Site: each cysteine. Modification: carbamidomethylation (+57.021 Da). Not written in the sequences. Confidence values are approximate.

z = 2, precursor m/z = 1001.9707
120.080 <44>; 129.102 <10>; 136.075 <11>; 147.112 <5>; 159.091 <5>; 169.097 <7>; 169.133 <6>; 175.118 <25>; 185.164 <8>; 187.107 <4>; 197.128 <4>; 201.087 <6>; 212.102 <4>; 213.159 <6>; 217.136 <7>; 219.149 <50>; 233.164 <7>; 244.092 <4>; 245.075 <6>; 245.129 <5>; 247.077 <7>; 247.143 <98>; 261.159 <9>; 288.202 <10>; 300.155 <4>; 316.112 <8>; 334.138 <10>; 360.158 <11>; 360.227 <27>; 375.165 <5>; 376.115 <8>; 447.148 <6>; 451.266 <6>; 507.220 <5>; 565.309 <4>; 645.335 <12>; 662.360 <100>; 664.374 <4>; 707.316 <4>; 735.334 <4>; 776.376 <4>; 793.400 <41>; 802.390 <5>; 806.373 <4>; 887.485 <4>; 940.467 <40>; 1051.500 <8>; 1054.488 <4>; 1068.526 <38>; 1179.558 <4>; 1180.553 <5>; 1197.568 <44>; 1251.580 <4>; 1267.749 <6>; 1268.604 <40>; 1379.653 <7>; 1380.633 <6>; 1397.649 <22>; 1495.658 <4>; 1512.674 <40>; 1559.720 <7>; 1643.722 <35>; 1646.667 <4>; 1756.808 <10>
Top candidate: no confident match
Measured neutral mass: 2001.927 Da

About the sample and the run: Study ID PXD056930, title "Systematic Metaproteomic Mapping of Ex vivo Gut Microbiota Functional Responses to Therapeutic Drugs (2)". Ex vivo fecal microbiota cultured with drugs; proteins trypsin-digested; label-free nanoLC-MS/MS on C18 tip column, 1 h gradient, Orbitrap Exploris 480, DDA top-15 HCD. Sample details: organism: human gut metagenome; material: feces (ex vivo cultured gut microbiota). Digested with trypsin. Instrument and fragmentation method: Orbitrap Exploris 480, HCD.